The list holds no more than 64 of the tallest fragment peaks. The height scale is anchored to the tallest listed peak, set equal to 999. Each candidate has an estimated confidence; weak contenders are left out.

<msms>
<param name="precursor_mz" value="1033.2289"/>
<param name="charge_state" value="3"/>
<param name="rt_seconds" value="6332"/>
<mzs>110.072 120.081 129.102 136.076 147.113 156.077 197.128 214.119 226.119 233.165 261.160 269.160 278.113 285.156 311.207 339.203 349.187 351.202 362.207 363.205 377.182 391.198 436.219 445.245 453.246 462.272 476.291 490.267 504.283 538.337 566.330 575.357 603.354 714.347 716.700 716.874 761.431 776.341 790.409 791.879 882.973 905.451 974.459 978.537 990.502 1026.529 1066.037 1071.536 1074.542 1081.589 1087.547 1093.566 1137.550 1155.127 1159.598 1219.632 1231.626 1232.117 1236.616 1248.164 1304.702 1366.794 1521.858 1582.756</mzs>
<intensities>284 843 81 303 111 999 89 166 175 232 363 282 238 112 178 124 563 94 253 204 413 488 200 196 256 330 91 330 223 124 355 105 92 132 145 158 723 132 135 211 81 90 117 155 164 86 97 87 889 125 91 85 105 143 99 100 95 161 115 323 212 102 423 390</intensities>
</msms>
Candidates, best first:
1) VGGYILGEFGNLIAGDPRSSPLIQFNLLH - 90%
Modifications: none; Formula: C143H221N37O40; Precursor mass error: +8.1 ppm; Intensity explained: 52%; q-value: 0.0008; Organism: Mus musculus
Fragment ions:
110.072 → Imm-H
120.081 → Imm-F
129.102 → a_2
136.076 → Imm-Y
156.077 → y_1
214.119 → b_3
269.160 → y_2
278.113 → int GGY
285.156 → int GNL
349.187 → a_4
377.182 → b_4
391.198 → int GGYI
462.272 → a_5
490.267 → b_5
575.357 → a_6
603.354 → b_6
761.431 → y_13^2+
882.973 → y_16^2+
1081.589 → y_20^2+
1155.127 → y_21^2+
1219.632 → y_22^2+
1248.164 → y_23^2+
1304.702 → y_24^2+
1521.858 → y_13

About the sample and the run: This sample is of Mus musculus origin. The sample: strain: C57BL/10J; extract: SDS lysate, MED FASP LysC and trypsin digest. Digestion enzyme: trypsin. Setup: Q Exactive HF, HCD.